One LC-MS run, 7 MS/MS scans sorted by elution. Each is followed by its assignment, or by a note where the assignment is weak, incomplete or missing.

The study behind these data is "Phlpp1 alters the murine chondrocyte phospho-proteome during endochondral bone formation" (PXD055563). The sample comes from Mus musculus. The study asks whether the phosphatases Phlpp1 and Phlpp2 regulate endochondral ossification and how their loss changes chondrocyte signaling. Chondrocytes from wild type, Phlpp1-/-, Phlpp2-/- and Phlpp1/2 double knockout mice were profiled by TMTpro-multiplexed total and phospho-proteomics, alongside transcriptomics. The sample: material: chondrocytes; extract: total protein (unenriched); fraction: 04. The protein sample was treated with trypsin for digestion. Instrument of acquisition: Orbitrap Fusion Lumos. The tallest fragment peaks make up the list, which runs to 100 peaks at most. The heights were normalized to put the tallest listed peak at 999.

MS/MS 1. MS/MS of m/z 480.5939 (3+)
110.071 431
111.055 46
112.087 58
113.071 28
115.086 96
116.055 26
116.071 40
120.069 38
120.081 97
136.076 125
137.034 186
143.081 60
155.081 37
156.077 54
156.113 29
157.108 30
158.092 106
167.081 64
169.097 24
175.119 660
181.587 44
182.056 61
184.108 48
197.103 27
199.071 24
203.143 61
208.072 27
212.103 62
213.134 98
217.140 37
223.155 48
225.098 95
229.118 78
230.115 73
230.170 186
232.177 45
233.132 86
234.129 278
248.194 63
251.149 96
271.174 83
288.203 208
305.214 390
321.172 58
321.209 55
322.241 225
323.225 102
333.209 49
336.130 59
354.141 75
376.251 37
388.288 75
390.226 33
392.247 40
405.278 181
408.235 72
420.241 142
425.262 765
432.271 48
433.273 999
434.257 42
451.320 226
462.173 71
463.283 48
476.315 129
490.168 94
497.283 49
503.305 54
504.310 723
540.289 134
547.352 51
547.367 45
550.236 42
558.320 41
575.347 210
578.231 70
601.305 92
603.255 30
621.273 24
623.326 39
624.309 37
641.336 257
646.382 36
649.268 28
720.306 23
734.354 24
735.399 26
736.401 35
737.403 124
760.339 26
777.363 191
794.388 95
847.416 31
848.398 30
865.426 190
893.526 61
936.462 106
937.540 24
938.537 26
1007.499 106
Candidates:
1. (+304.21)-QAAAH(+15.99)TDHLR - 90%
Intensity explained: 64%; From protein: MICOS complex subunit Mic60 (Immt, Q8CAQ8); Measured neutral mass: 1438.760 Da
Peak annotations: 110.071: immonium H, 112.087: immonium R-NH3, 115.086: internal-AA-CO, 143.081: internal-AA, 157.108: y1-H2O, 158.092: y1-NH3, 175.119: y1, 197.103: internal-AH(+15.99)-CO, 213.134: y3++, 223.155: internal-HL-CO, 225.098: internal-AH(+15.99), 251.149: internal-HL, 271.174: y2-NH3, 288.203: y2, 305.214: tag ion, 321.172: y5++, 336.130: internal-TDH-H2O, 354.141: internal-TDH, 405.278: a1, 408.235: y3-NH3, 425.262: y3, 433.273: b1, 476.315: a2, 504.310: b2, 540.289: y4, 547.352: a3, 558.320: b3-NH3, 575.347: b3, 623.326: y5-H2O, 624.309: y5-NH3, 641.336: y5, 646.382: b4, 777.363: y6-NH3, 794.388: y6, 847.416: y7-H2O, 848.398: y7-NH3, 865.426: y7, 936.462: y8, 1007.499: y9

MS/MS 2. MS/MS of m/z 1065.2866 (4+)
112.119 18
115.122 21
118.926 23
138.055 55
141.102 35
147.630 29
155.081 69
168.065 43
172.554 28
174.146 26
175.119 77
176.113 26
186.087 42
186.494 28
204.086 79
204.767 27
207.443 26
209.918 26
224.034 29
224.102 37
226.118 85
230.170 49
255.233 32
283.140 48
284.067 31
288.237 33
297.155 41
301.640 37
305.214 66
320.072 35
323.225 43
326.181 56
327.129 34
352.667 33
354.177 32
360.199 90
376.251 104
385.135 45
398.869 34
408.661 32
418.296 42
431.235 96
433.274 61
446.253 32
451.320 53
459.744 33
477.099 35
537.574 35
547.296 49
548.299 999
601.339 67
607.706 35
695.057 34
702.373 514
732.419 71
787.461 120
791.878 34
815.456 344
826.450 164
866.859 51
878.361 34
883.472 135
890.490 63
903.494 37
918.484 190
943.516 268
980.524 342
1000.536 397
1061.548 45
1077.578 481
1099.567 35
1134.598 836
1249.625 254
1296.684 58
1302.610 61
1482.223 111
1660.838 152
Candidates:
1. (+304.21)-AGDPGLQGPAGAPGEK(+304.21)GEP(+15.99)GDDGPSGLDGPPGPQGLAGQR - 35%
2. (+304.21)-AGDPGLQGPAGAP(+15.99)GEK(+304.21)GEPGDDGPSGLDGPPGPQGLAGQR - 35%
3. something else - 30%
Measured neutral mass: 4257.117 Da
Peak annotations (best match): 155.081: internal-PG, 175.119: y1, 186.087: internal-QG, 226.118: internal-PQ, 283.140: internal-QGP, 297.155: internal-PAGA, 305.214: tag ion, 327.129: internal-GDPG, 354.177: internal-QGPA, 360.199: y3, 376.251: b1, 385.135: internal-DDGP, 431.235: y4, 433.274: b2, 548.299: b3, 601.339: y6, 702.373: b5, 732.419: internal-K(+304.21)GEP(+15.99), 787.461: a6, 815.456: b6, 826.450: y8, 883.472: y9, 943.516: b7, 980.524: y10, 1000.536: b8, 1077.578: y11, 1134.598: y12, 1249.625: y13, 1296.684: b12, 1660.838: y18

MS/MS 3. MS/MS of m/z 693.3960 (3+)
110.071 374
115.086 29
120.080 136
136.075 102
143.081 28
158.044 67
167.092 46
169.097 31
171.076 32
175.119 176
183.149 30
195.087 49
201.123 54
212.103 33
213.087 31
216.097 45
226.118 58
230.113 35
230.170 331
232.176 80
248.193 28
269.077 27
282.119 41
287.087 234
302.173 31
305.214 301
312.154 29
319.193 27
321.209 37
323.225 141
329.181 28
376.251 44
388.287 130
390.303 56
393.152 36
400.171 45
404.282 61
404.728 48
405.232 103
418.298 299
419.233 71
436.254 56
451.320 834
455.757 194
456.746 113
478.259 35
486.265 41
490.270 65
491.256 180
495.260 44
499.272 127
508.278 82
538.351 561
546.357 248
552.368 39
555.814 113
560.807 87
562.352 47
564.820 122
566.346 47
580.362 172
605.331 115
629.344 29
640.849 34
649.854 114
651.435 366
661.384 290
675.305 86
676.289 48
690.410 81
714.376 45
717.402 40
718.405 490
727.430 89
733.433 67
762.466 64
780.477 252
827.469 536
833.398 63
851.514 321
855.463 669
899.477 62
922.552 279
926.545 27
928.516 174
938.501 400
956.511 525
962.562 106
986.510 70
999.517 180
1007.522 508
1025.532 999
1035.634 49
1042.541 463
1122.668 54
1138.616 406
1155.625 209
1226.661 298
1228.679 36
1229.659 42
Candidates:
1. (+304.21)-LQN(+0.98)GHTSLAAELSK(+304.21) - 99%
Intensity explained: 60%; From protein: E3 SUMO-protein ligase RanBP2 (Ranbp2, Q9ERU9); Measured neutral mass: 2077.166 Da
Peak annotations: 110.071: immonium H, 115.086: internal-AA-CO, 143.081: internal-AA, 167.092: internal-GH-CO, 195.087: internal-GH, 201.123: internal-SL, 302.173: internal-TSL, 305.214: tag ion, 390.303: a1, 418.298: b1, 419.233: b5-H2O++, 451.320: y1, 538.351: y2, 546.357: b2, 605.331: b9-H2O++, 640.849: b10-H2O++, 649.854: b10++, 651.435: y3, 661.384: b3, 690.410: a4, 714.376: b11++, 718.405: b4, 762.466: y4-H2O, 780.477: y4, 827.469: a5, 851.514: y5, 855.463: b5, 922.552: y6, 928.516: a6, 938.501: b6-H2O, 956.511: b6, 1025.532: b7-H2O, 1035.634: y7, 1122.668: y8, 1138.616: b8-H2O

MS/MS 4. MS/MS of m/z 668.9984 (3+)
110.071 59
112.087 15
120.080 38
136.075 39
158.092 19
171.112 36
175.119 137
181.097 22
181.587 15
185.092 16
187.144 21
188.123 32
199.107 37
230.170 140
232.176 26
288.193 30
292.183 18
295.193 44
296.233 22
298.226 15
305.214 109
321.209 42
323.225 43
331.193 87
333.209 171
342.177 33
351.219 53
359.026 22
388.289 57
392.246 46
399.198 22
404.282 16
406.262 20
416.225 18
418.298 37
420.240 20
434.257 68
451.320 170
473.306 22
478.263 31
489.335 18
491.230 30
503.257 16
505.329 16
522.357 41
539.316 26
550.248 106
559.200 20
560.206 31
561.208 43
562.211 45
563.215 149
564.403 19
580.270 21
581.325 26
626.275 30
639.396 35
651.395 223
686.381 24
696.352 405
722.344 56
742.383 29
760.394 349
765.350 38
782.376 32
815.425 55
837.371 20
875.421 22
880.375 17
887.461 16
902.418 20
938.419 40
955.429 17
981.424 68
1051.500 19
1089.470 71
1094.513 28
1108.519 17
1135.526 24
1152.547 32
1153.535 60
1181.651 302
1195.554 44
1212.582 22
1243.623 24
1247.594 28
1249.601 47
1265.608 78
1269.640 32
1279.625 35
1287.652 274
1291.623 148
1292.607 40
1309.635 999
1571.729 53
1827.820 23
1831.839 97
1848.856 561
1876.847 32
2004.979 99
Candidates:
1. (+304.21)-EFDPTITDGSLSGPSR with a sodium ion in place of a proton (+21.982 Da) (unlocalised) - 90%
From protein: Caldesmon 1 (Cald1, E9QA15); Measured neutral mass: 2003.973 Da
Peak annotations: 112.087: immonium R-NH3, 120.080: immonium F, 158.092: y1-NH3, 175.119: y1, 305.214: tag ion, 342.177: y3-NH3, 399.198: y4-NH3, 406.262: a1, 416.225: y4, 434.257: b1, 503.257: y5, 550.248: internal-PTITD(+21.98), 581.325: b2, 696.352: b3, 742.383: y8-H2O, 760.394: y8, 880.375: y9-NH3, 981.424: y10-NH3, 1094.513: y11-NH3, 1195.554: y12-NH3, 1212.582: y12, 1291.623: y13-H2O, 1292.607: y13-NH3, 1309.635: y13, 1571.729: y15, 2004.979: p

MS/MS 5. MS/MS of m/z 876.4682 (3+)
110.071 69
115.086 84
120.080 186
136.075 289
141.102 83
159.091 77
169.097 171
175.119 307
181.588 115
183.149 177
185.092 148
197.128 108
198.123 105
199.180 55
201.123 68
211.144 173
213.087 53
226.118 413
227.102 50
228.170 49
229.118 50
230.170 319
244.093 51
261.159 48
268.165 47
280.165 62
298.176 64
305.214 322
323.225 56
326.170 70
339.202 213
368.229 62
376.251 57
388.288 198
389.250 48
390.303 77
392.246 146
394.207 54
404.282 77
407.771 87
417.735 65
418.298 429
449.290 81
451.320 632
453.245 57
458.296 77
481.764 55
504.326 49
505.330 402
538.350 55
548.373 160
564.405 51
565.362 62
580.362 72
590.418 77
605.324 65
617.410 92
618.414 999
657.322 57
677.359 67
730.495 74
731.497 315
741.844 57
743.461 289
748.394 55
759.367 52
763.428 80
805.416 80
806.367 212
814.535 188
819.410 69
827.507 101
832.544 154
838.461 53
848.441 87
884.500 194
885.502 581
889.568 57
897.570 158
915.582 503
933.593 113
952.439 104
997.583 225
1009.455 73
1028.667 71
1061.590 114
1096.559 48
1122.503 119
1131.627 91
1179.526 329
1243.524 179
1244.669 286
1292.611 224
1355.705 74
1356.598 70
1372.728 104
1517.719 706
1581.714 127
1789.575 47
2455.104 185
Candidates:
1. (+304.21)-SLLLTTIPQIGSM(+15.99)EW(+31.99)SETLR - 90%
Intensity explained: 40%; From protein: S-methyl-5'-thioadenosine phosphorylase (Mtap, Q9CQ65); Measured neutral mass: 2626.383 Da
Peak annotations: 159.091: immonium W, 175.119: y1, 305.214: tag ion, 339.202: internal-IPQ, 389.250: y3, 392.246: b1, 505.330: b2, 590.418: a3, 605.324: y5, 618.414: b3, 731.497: b4, 806.367: y6-NH3, 814.535: b5-H2O, 832.544: b5, 915.582: b6-H2O, 933.593: b6, 952.439: y7, 1028.667: b7-H2O, 1122.503: y9-CH4SO, 1179.526: y10-CH4SO, 1243.524: y10, 1292.611: y11-CH4SO, 1356.598: y11, 1517.719: y13-CH4SO, 1581.714: y13

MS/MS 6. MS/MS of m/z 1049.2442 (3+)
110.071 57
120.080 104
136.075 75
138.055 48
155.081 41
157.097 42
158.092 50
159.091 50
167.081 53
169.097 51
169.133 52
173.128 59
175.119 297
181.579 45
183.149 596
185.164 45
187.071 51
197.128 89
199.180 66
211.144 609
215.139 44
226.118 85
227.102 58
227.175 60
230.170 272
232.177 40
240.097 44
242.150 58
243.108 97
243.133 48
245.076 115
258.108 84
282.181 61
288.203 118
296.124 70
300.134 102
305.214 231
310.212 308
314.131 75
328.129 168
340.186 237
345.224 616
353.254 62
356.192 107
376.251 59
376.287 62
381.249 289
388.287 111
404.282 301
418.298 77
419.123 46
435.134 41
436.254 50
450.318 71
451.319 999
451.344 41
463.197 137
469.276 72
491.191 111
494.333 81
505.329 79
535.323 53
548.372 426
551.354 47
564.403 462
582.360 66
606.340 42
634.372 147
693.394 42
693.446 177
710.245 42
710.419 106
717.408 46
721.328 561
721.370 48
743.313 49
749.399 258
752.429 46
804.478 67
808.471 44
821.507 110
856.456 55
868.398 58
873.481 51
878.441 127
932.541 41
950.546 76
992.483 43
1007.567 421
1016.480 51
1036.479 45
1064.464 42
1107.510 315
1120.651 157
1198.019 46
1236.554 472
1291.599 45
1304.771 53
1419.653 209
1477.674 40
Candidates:
1. LLNQLQYC(+57.02)EEAGIPLVAIIGEQELK(+304.21) - 99%
Intensity explained: 35%; From protein: Histidine--tRNA ligase, cytoplasmic (Hars1, Q61035); Measured neutral mass: 3144.711 Da
Peak annotations: 136.075: immonium Y, 199.180: a2, 227.175: b2, 240.097: internal-EAG-H2O, 242.150: internal-AGI, 258.108: internal-EAG, 305.214: tag ion, 310.212: internal-PLV, 356.192: internal-LNQ, 381.249: internal-GIPL, 419.123: internal-C(+57.02)EE, 451.319: y1, 469.276: b4, 494.333: internal-PLVAI, 564.403: y2, 582.360: b5, 693.394: b6-NH3, 693.446: y3, 710.419: b6, 804.478: y4-NH3, 821.507: y4, 856.456: b7-NH3, 873.481: b7, 932.541: y5-H2O, 950.546: y5, 1007.567: y6, 1016.480: b8-NH3, 1120.651: y7, 1291.599: b10, 1304.771: y9, 1419.653: b12

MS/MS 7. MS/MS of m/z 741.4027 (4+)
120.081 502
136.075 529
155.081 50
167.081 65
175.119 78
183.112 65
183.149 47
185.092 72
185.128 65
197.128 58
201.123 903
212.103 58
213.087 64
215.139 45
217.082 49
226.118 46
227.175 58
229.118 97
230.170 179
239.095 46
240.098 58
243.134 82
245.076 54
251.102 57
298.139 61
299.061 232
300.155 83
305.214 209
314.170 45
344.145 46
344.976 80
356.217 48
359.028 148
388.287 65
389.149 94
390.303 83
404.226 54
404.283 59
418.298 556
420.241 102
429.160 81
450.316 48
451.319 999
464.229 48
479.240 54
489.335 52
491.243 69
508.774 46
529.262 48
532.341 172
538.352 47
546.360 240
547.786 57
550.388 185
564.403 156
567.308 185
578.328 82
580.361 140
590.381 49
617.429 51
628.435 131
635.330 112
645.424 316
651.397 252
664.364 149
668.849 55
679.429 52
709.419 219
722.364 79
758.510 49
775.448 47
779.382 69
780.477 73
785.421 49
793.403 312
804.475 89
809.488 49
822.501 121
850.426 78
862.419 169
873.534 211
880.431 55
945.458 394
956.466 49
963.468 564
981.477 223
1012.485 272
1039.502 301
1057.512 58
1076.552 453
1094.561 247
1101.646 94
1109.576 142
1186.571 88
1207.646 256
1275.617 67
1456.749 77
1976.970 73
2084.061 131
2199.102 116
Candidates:
1. (+304.21)-LNLLDLDYELAEQLDNIAEK(+304.21), carrying a sodium ion in place of a proton (+21.982 Da) at an undetermined site - 90%
From protein: Collagen alpha-3(VI) chain (Col6a3, E9PWQ3); Measured neutral mass: 2961.582 Da
Peak annotations: 136.075: immonium Y, 305.214: tag ion, 314.170: internal-ELA, 344.145: internal-DLD, 390.303: a1, 418.298: b1, 451.319: y1, 532.341: b2, 580.361: y2, 617.429: a3, 645.424: b3, 651.397: y3, 758.510: b4, 785.421: y11++, 873.534: b5, 1101.646: b7, 1456.749: y10, 1976.970: y14, 2199.102: b16